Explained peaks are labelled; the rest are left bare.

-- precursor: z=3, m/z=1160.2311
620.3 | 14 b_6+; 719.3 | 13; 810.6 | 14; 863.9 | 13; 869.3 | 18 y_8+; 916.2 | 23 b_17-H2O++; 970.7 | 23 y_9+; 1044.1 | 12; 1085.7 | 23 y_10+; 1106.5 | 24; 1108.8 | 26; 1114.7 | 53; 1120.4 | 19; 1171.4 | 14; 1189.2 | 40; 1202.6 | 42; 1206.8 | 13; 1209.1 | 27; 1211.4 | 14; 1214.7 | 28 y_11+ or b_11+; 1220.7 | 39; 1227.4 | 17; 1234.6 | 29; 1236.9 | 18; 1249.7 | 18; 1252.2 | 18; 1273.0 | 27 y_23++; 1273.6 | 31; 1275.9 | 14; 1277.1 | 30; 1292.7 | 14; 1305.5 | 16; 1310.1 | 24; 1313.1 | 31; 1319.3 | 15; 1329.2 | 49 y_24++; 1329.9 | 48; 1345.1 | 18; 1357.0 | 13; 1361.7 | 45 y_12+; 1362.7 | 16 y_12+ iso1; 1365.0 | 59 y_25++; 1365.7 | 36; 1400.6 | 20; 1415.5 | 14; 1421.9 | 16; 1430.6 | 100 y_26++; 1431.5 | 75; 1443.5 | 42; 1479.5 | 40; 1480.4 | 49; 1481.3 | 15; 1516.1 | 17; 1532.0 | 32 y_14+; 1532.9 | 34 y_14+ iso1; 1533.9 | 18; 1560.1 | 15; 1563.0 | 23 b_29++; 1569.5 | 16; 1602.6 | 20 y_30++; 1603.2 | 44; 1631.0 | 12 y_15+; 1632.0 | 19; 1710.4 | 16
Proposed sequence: FQSSAVMALQEASEAYLVGLFEDTNLCAIHAK with a sodium ion in place of a proton (+21.982 Da) (unlocalised)
Est. probability: 0.40
Competing matches: something unlisted (prob. 0.60)
Measured neutral mass: 3477.671 Da

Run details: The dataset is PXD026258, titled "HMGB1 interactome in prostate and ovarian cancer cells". Sample organism: Homo sapiens. The sample: material: cancer cells. The proteins underwent trypsin digestion. Fragmentation: CID; instrument: LTQ Orbitrap Velos. Fragment tolerance: 0.5 m/z.